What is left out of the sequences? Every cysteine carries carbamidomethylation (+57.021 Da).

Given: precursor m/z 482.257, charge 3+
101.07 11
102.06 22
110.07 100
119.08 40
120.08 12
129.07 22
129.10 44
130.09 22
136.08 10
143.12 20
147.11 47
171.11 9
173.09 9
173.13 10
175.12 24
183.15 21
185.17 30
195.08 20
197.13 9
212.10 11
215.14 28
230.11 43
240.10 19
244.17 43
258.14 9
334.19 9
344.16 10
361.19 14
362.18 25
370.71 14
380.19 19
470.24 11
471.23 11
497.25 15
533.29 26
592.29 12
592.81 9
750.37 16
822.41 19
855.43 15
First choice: EIHPIDNRPEPK - probable, 90%
Mods: none
Share of listed intensity explained: 49%
Backbone bonds with an ion: 5 of 11
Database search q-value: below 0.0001
Organism: Caenorhabditis elegans
Measured neutral mass: 1443.749 Da
Order taken from the database: E1-H3, P4-I5, N7-E10
Marked peaks:
- 147.11: y1+
- 244.17: y2+
- 370.71: y6++
- 855.43: y7+
- 533.29: y9++
- 380.19: b3+
- 129.10: y1-H2O+
- 130.09: y1-NH3+
- 362.18: b3-H2O+
- 102.06: a1+
- 215.14: a2+
- 497.25: int(NRPE)
- 110.07: imm(H)

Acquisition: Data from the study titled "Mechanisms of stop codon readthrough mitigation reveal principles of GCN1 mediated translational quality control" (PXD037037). Species listed for the study: Caenorhabditis elegans and Homo sapiens. Cleavage enzyme: trypsin. Fragment spectra were generated by HCD and measured on Q Exactive HF.